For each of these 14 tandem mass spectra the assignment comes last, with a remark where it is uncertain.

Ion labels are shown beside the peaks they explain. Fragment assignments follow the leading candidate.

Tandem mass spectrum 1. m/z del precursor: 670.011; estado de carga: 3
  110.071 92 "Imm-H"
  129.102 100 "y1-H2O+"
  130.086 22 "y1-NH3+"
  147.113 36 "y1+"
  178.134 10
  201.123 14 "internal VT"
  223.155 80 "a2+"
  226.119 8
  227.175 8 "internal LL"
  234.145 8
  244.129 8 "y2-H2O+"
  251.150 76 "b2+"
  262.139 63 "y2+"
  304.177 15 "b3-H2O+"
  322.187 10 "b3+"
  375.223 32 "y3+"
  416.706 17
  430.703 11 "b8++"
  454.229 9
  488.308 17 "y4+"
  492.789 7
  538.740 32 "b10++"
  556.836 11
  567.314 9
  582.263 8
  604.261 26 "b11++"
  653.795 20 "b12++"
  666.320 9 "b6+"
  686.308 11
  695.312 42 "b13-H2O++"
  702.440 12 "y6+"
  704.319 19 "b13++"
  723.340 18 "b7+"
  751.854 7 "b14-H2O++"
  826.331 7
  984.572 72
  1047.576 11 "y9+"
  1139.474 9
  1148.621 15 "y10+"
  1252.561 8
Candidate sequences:
1) HLASQEGHTDMVTLLLDK | high, 99%
Bonds covered: 14 of 17; Organism: Homo sapiens

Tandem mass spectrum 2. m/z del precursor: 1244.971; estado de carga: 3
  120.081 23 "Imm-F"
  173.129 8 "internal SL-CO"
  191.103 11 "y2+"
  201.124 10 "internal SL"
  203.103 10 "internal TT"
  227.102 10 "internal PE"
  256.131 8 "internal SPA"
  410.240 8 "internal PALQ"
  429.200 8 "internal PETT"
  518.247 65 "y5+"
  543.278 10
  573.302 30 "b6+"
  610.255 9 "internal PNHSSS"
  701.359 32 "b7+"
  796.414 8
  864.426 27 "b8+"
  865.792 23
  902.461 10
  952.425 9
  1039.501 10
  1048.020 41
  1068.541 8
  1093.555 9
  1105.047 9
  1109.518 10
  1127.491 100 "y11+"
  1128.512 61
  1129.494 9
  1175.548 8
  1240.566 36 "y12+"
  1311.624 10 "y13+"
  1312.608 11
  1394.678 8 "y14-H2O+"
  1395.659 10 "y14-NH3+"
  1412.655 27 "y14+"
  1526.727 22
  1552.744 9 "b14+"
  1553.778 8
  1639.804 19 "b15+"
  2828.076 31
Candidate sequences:
1) GFSPALQYYTDPLVSLENVLLTALPNHSSSPETTA | fairly high, 90%
Bonds covered: 11 of 34; Organism: Homo sapiens

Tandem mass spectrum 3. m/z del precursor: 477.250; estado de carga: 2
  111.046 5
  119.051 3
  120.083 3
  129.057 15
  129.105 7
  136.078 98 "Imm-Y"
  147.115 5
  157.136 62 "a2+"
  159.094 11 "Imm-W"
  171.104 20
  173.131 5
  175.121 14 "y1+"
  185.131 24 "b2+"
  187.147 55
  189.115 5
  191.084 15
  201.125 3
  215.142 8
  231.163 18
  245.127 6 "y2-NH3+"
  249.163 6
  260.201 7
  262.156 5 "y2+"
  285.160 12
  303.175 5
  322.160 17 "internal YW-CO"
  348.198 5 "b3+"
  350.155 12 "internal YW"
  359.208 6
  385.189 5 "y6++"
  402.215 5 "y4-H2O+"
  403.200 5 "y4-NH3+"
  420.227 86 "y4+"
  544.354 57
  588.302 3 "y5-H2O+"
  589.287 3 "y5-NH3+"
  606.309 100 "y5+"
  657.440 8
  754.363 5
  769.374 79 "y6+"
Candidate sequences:
1) ALYWGTSR | high, 99%
Bonds covered: 5 of 7; Organism: Homo sapiens

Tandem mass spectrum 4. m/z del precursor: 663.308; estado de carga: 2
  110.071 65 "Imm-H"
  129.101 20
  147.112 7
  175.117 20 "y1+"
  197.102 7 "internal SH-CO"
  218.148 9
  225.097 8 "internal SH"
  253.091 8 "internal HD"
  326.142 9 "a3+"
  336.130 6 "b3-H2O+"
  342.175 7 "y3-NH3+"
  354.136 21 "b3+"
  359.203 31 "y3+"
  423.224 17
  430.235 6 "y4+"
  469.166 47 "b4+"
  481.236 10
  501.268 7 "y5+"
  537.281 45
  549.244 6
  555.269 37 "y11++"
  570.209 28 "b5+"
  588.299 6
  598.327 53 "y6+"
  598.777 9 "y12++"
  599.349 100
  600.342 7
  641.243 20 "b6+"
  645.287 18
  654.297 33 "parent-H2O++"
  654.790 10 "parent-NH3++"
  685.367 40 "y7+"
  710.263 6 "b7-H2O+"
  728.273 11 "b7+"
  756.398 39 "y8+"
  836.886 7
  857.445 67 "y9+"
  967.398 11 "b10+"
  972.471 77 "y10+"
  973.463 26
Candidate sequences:
1) (+42.01)-SSHDTASPAAPSR | high, 99%
Bonds covered: 11 of 12; Organism: Homo sapiens

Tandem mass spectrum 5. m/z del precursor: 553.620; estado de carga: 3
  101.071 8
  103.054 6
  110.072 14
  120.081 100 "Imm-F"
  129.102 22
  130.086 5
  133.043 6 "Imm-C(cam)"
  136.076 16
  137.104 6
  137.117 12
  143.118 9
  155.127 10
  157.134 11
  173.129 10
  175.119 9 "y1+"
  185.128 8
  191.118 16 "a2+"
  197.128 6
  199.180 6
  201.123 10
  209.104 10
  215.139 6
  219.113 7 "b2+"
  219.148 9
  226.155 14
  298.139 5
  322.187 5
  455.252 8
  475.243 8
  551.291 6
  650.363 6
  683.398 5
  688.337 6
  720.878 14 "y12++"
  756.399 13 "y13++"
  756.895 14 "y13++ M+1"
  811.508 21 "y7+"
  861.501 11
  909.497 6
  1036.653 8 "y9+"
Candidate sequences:
1) FADEC(+57.02)PKPELLAIR | fairly high, 90%
Bonds covered: 5 of 13; Organism: Homo sapiens

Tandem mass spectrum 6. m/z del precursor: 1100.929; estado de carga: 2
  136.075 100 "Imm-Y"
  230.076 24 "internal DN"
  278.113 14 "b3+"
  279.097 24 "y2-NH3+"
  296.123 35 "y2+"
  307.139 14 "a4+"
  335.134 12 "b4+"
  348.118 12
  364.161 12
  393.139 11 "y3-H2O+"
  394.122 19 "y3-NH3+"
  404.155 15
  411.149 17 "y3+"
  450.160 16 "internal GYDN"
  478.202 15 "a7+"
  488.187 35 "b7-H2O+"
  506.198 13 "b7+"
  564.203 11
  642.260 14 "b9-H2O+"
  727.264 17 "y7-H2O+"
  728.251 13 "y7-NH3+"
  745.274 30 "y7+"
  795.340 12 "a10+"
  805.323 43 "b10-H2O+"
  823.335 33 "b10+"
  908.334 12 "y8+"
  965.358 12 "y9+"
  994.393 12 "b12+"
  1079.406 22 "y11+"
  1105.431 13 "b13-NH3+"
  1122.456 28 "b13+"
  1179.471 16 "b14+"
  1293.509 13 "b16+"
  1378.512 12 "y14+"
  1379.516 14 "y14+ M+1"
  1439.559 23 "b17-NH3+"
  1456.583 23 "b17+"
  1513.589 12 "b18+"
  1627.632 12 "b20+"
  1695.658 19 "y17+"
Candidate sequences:
1) GGYGGGGPGYGNQGGGYGGGYDNY | high, 99%
Bonds covered: 14 of 23; Organism: Homo sapiens

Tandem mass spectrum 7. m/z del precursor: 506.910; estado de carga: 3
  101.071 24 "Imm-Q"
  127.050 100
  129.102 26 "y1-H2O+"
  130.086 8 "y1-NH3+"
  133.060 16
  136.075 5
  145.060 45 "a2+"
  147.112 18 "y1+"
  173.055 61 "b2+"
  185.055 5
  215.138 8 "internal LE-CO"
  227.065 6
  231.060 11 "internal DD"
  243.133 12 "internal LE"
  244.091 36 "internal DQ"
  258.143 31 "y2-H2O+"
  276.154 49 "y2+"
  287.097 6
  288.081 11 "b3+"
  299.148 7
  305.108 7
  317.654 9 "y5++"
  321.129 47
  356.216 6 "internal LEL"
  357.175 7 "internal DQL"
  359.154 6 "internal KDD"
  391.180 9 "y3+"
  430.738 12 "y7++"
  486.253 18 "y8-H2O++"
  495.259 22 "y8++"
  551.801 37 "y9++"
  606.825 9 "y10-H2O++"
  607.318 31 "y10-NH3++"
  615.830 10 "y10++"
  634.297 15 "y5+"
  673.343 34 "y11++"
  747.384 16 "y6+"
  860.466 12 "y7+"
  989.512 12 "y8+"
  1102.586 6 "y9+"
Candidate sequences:
1) GDDQLELIKDDEK picked at isotope +1 | fairly high, 85%
2) something else | very low, 15%
Bonds covered: 10 of 12

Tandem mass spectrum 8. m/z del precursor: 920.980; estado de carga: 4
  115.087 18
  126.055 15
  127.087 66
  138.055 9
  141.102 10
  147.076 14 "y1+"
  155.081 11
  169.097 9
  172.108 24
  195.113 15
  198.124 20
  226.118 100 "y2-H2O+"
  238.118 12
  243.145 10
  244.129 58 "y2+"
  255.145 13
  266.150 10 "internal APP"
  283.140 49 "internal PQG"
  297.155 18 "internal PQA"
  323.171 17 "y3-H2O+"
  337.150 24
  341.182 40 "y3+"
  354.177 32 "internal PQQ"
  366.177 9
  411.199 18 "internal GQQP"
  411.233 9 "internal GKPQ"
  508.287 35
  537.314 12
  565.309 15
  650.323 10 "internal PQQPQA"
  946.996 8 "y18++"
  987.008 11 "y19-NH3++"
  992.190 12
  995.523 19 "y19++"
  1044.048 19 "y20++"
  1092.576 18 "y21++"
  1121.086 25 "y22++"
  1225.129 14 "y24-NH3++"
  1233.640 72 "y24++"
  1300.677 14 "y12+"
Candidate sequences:
1) NPQQPQAPPAGKPQGPPPPPQGGRPPRPAQGQQPPQ picked at isotope +1 | medium, 80%
2) something else | very low, 20%

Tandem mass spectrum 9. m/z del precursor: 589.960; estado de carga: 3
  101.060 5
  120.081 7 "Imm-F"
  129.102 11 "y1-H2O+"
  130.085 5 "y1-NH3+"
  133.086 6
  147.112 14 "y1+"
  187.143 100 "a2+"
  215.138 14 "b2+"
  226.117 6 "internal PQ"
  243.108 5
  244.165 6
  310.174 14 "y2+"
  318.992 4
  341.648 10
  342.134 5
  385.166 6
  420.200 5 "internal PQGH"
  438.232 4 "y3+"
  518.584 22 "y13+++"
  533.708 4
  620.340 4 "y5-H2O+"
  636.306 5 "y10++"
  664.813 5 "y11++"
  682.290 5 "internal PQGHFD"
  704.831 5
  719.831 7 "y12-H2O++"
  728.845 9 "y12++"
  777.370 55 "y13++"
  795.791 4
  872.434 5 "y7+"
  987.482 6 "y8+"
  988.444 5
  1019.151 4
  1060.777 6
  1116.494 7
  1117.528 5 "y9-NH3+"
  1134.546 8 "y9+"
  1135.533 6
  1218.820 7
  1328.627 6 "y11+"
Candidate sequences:
1) TIPQGHFDSFTVQYK | high, 99%
Bonds covered: 10 of 14; Organism: Homo sapiens

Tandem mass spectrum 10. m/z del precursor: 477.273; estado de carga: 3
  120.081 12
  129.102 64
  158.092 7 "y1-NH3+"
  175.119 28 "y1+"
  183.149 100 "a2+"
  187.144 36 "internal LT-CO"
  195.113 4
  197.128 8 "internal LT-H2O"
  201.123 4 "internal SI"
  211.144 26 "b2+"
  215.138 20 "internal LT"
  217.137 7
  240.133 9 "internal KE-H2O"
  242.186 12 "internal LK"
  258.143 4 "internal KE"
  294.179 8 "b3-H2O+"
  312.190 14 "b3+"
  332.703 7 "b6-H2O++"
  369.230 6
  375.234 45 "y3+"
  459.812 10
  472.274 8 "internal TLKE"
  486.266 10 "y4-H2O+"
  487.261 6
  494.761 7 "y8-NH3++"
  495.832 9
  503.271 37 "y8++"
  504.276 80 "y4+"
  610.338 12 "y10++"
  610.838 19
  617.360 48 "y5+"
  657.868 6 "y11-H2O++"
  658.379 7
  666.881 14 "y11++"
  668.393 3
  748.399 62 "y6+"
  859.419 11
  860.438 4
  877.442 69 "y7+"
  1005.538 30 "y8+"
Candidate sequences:
1) PLTLKEMLESIR | high, 99%
Bonds covered: 10 of 11; Organism: Homo sapiens

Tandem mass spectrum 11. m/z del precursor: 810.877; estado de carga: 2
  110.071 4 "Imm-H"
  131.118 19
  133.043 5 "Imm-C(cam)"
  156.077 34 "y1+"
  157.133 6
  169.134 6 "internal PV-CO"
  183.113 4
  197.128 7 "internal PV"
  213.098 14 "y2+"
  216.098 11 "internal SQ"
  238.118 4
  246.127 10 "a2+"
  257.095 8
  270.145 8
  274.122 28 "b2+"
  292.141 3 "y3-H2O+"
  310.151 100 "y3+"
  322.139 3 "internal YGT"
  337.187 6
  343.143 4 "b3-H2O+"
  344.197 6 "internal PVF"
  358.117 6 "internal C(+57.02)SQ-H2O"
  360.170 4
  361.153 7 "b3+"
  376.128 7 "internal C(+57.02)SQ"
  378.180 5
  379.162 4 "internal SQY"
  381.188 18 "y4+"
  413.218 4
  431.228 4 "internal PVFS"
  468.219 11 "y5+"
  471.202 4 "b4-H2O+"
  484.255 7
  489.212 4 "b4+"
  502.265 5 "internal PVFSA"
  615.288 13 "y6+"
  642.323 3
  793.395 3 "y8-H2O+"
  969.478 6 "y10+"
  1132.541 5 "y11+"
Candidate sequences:
1) LC(+57.02)SQYGTPVFSAPGH | high, 99%
Bonds covered: 10 of 14; Organism: Homo sapiens

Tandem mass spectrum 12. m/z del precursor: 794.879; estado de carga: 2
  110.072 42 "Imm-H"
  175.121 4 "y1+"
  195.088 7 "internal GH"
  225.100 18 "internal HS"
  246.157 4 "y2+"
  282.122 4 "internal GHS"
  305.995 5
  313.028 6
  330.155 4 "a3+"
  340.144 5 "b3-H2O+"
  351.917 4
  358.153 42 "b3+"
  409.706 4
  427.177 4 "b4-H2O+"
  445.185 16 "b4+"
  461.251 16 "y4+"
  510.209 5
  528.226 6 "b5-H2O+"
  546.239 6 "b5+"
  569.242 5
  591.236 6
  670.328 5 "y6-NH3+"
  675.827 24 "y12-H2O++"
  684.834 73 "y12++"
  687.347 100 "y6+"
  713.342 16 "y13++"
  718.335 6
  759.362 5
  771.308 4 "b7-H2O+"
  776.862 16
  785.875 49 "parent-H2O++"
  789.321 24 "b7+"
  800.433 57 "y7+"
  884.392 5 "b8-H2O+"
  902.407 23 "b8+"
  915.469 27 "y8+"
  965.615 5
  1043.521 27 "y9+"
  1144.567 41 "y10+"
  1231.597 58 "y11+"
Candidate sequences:
1) YGHSTQDLPETNAR | high, 99%
Bonds covered: 11 of 13; Organism: Homo sapiens

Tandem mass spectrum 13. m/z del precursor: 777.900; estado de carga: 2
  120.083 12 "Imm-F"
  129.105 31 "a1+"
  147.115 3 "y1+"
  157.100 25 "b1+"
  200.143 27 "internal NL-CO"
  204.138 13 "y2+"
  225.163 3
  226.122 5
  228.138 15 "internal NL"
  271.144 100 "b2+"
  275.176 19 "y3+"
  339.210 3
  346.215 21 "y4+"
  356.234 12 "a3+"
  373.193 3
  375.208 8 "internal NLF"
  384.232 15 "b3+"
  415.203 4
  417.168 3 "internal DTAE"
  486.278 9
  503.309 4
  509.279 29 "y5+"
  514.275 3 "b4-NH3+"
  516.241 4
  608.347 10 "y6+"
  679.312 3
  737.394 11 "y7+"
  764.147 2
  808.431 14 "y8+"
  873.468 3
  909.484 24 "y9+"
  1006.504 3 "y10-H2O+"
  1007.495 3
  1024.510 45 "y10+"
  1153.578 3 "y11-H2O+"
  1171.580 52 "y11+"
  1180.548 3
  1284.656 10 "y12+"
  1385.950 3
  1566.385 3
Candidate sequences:
1) (+43.01)-INLFDTAEVYAAGK | high, 99%
Bonds covered: 13 of 13; Organism: Homo sapiens

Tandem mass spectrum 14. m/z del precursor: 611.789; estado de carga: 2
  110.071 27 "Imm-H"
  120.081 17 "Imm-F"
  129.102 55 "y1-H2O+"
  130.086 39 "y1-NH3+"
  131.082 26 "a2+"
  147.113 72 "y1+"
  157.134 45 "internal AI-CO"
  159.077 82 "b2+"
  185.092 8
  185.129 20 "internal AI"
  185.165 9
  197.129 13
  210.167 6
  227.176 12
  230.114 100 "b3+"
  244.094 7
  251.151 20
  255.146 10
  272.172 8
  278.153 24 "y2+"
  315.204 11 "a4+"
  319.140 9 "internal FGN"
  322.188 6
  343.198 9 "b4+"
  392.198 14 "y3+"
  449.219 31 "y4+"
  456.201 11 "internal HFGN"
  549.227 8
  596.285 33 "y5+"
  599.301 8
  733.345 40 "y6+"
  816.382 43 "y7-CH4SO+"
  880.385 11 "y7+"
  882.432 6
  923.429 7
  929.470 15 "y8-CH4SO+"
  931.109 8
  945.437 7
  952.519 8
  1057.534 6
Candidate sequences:
1) TGAIM(+15.99)HFGNMK | high, 99%
Bonds covered: 9 of 10

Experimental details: Species sampled: Homo sapiens. For these spectra the fragmentation method was HCD.